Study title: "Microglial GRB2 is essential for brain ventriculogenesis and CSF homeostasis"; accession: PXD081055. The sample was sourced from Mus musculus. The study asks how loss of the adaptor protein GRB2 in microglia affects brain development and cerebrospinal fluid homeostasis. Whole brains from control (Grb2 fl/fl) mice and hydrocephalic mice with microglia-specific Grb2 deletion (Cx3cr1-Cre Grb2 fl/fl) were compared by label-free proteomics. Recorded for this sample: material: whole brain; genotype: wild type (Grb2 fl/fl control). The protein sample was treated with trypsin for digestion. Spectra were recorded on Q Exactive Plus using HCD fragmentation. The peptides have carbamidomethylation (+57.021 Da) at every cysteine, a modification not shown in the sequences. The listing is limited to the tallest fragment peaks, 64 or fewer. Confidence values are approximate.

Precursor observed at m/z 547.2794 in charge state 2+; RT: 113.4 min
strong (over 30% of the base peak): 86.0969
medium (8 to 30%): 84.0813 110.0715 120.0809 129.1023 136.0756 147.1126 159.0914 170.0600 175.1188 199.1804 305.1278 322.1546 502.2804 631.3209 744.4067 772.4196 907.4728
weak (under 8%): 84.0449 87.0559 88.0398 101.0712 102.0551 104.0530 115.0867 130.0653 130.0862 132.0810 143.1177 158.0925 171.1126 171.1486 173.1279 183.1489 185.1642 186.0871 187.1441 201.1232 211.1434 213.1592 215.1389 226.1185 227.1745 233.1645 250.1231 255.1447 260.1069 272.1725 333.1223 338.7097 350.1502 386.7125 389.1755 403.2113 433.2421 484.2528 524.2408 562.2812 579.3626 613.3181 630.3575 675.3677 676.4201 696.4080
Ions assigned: imm E-H2O 84.0449, imm L/I 86.0969, imm E 102.0551, imm M 104.0530, imm Y 136.0756, y1-NH3 158.0925, imm W 159.0914, y1 175.1188, y2-NH3 255.1447, y2 272.1725, a2 322.1546, b2 350.1502, y3 403.2113, y4 502.2804, y5-H2O 613.3181, y5 631.3209, y6 744.4067, y7 907.4728
Peptide matches:
1) WYLEVMPR (prob. 0.99)
Mods: none
Formula: C52H76N12O12S
Theoretical neutral mass: 1092.5426 Da
Error: +1.5 ppm
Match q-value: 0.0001
Organism: Mus musculus
Residues the ladder does not order: none